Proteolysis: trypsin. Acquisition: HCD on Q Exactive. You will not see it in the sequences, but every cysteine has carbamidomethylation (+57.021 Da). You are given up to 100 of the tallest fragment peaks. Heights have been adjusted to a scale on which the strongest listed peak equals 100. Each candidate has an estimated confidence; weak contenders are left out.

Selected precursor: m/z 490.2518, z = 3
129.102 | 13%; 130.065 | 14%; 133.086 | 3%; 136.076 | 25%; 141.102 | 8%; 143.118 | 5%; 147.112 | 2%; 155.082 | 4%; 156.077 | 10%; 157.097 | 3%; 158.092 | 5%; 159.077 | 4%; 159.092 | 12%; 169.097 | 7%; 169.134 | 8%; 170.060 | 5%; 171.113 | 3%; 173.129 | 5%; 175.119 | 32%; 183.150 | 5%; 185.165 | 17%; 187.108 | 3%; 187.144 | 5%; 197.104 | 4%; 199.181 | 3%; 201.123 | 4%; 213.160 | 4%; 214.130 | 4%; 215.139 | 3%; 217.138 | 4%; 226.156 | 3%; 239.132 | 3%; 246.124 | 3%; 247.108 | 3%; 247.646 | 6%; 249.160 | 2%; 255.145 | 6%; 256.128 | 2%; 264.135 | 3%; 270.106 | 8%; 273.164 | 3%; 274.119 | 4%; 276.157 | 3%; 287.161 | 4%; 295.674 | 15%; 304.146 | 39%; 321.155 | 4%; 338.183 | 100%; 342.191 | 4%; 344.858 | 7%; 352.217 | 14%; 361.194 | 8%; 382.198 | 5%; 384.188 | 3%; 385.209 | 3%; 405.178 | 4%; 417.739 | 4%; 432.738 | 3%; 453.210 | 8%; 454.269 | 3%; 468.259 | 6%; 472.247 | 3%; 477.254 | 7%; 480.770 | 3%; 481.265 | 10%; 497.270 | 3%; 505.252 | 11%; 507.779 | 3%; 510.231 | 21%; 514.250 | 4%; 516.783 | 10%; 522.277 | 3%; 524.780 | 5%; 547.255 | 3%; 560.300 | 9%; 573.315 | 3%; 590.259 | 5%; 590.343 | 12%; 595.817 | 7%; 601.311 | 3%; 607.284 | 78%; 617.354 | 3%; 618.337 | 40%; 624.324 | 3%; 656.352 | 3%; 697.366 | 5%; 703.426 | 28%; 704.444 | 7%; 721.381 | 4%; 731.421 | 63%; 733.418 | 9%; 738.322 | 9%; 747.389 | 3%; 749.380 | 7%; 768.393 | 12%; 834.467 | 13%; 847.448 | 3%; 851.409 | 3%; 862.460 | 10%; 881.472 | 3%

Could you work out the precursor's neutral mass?
1467.734 Da = 3 × (m/z − 1.00728).

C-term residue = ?
Arginine, R.

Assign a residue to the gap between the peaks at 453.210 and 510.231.
It works out to 57.021, which fits glycine (G) (residue mass 57.021).

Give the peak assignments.
175.12 is y1 +R, 338.18 is y2 +Y, 453.21 is y3 +D, 510.23 is y4 +G, 607.28 is y5 +P, 304.15 is y5(2+), 738.32 is y6 +M, 851.41 is y7 +L, 214.13 is b2 +GR, 342.19 is b3 +Q, 505.25 is b4 +Y, 618.34 is b5 +L, 731.42 is b6 +L, 862.46 is b7 +M, 158.09 is y1-17, 321.16 is y2-17, 247.11 is y4-17(2+), 590.26 is y5-17, 197.10 is b2-17, 601.31 is b5-17, 477.25 is a4, 590.34 is a5, 703.43 is a6, 834.47 is a7, 155.08 is int. PG, 270.11 is int. PGD, 136.08 is imm(Y)

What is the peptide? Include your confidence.
GRQYLLMPGDYR
Probability: 99%
Lower-ranked matches: none close

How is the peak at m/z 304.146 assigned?
The ion y5(2+) gives the peak at m/z 304.146; it corresponds to the last 5 residues (PGDYR), charge 2+.

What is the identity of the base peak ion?
The ion observed at m/z 338.183 is y2. It represents the last 2 residues (YR), charge 1+.